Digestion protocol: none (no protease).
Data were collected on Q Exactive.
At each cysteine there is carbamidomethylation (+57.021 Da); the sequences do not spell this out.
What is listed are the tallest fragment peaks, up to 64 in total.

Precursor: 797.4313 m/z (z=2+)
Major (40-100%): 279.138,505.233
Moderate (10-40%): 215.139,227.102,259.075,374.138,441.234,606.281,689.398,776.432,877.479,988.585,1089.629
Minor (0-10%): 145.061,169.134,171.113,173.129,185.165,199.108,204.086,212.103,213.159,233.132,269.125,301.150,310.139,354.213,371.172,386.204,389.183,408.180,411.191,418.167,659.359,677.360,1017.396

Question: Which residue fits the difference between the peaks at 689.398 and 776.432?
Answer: It works out to 87.034, which fits serine (S) (residue mass 87.032).

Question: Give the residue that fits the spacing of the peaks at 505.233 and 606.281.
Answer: The interval measures 101.048 and matches threonine (T), residue mass 101.048.

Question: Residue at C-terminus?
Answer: Leucine or isoleucine [L/I].

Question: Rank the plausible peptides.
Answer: IVKYNASLVTPEM(ox)L 0.99

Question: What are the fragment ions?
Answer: int. TP-CO 171.11 | a2 185.17 | int. TP 199.11 | b2 213.16 | y2-CH4SO 215.14 | int. PE 227.10 | y2 279.14 | int. PEM(ox) 374.14 | int. NASL 386.20 | y3 408.18 | y4-CH4SO 441.23 | y4 505.23 | y5 606.28 | b6 689.40 | b7 776.43 | b9 988.59 | b10 1089.63

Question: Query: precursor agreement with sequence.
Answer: Computed m/z 797.4315, giving -0.2 ppm error.

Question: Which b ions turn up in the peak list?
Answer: b2, b6, b7, b9 and b10.

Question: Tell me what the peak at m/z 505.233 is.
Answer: m/z: 505.233 | Ion: y4 | Description: the last 4 residues (PEML), charge 1+

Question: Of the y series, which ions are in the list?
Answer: y2, y3, y4 and y5.